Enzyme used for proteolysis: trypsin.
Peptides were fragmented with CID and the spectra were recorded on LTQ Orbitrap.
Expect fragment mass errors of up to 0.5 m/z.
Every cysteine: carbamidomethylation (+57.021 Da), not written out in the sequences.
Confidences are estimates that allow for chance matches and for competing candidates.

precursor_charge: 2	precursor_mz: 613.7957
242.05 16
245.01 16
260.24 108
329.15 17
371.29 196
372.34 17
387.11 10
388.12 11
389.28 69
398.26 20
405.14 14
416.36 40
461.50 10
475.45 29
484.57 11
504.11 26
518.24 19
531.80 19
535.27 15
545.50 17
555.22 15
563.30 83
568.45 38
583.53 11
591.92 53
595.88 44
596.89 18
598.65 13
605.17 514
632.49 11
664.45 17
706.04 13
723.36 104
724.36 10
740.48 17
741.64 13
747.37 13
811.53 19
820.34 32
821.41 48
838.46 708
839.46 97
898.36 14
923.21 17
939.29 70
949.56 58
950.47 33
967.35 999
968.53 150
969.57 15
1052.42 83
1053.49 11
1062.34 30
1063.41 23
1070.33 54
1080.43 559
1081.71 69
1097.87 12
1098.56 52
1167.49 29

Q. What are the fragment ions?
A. 260.24: y_2 | 371.29: y_3-18 | 389.28: y_3 | 398.26: b_4-18 | 416.36: b_4 | 504.11: y_4 | 563.30: b_5 | 605.17: precursor-18^2+ | 723.36: b_6 | 724.36: b_6 iso1 | 820.34: b_7-18 | 821.41: b_7-17 | 838.46: b_7 | 839.46: b_7 iso1 | 949.56: b_8-18 | 967.35: b_8 | 968.53: b_8 iso1 | 1052.42: y_9-18 or a_9 | 1062.34: b_9-18 | 1070.33: y_9 | 1080.43: b_9

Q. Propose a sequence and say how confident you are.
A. {"RTASFCDELK": "99%"}

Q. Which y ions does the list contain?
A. y2, y3, y4 and y9.

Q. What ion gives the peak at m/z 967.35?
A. Peak at m/z 967.35, assigned b_8: the first 8 residues (RTASFCDE), charge 1+.

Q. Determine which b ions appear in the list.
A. b4, b5, b6, b7, b8 and b9.